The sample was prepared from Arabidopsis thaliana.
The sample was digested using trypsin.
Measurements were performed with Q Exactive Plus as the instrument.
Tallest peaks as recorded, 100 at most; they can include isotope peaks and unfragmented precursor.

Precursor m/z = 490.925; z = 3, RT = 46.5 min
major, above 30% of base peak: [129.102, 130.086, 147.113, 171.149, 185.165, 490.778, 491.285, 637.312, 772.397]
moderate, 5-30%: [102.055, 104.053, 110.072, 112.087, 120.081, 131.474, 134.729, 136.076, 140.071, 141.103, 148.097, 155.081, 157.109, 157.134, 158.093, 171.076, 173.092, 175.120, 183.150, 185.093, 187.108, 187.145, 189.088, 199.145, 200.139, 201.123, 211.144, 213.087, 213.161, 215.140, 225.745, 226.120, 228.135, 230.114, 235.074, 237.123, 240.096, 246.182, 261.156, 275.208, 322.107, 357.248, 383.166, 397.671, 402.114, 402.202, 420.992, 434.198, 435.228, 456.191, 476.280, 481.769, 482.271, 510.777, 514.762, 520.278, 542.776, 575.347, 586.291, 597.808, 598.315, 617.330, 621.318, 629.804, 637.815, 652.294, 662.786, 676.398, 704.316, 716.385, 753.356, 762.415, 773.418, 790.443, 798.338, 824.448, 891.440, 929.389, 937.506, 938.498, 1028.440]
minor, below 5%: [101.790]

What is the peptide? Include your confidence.
IVSSM[Oxidation]FNTVSNKK
Confidence: 99%
Also possible: none found

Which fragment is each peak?
104.053 imm M, 120.081 imm F, 129.102 y1-H2O, 130.086 y1-NH3, 147.113 y1, 185.165 a2, 213.161 b2, 275.208 y2, 322.107 int(SSM[Oxidation]), 476.280 y4, 510.777 y9-CH4SO(2+), 542.776 y9(2+), 575.347 y5, 586.291 y10(2+), 597.808 y11-CH4SO(2+), 598.315 y11-CH4SO(2+) M+1, 617.330 b6-CH4SO, 629.804 y11(2+), 676.398 y6, 773.418 y7-NH3, 790.443 y7, 937.506 y8

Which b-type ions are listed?
b2.

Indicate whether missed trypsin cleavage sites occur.
Count: 1. Location: after K12.

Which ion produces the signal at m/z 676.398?
m/z 676.398 is assigned as y6, that is, the last 6 residues (TVSNKK), charge 1+.

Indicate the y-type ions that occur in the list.
y1, y2, y4, y5, y6, y7, y8, y9, y10 and y11.